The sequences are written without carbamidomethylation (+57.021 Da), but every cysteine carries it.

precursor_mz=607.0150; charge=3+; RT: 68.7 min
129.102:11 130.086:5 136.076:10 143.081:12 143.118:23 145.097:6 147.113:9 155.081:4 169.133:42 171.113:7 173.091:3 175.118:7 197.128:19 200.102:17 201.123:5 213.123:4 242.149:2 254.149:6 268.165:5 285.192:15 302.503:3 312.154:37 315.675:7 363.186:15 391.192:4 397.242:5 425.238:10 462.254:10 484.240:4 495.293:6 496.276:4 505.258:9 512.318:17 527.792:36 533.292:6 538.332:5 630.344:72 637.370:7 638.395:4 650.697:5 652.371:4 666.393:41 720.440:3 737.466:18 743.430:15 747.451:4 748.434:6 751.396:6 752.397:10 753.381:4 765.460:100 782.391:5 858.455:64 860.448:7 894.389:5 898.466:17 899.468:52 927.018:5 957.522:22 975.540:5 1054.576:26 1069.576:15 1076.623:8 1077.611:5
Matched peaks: 147.11 [y(1)], 363.19 [y(3)], 462.25 [y(4)], 533.29 [y(5)], 630.34 [y(6)], 315.68 [y(6)++], 743.43 [y(7)], 858.46 [y(8)], 957.52 [y(9)], 1054.58 [y(10)], 527.79 [y(10)++], 285.19 [b(3)], 512.32 [b(5)], 666.39 [b(7)], 765.46 [b(8)], 129.10 [y(1)-H2O], 130.09 [y(1)-NH3], 173.09 [y(3)-H2O++], 268.17 [b(3)-NH3], 495.29 [b(5)-NH3], 747.45 [b(8)-H2O], 748.43 [b(8)-NH3], 638.40 [a(7)], 737.47 [a(8)], 143.12 [int AV-CO], 155.08 [int PG], 169.13 [int VP-CO], 171.11 [int AV], 197.13 [int VP], 254.15 [int PGV], 312.15 [int PVD], 425.24 [int PVDL], 484.24 [int PAVSE]
Likeliest peptide: KGVNLPGVPVDLPAVSEK
Estimated probability: 99%
Chemical formula: C82H139N21O25; Precursor error: -1.1 ppm; Intensity explained: 72%; Cleavages seen: 12 of 17; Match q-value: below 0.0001; Precursor neutral mass: 1818.023 Da; Order not fixed by the main ion series: K1-V3, N4-L5, P6-G7, S16-E17

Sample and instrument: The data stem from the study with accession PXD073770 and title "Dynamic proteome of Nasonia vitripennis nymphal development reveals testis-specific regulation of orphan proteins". The sample was taken from Nasonia vitripennis. The protease used was trypsin. Spectra were acquired on Q Exactive HF.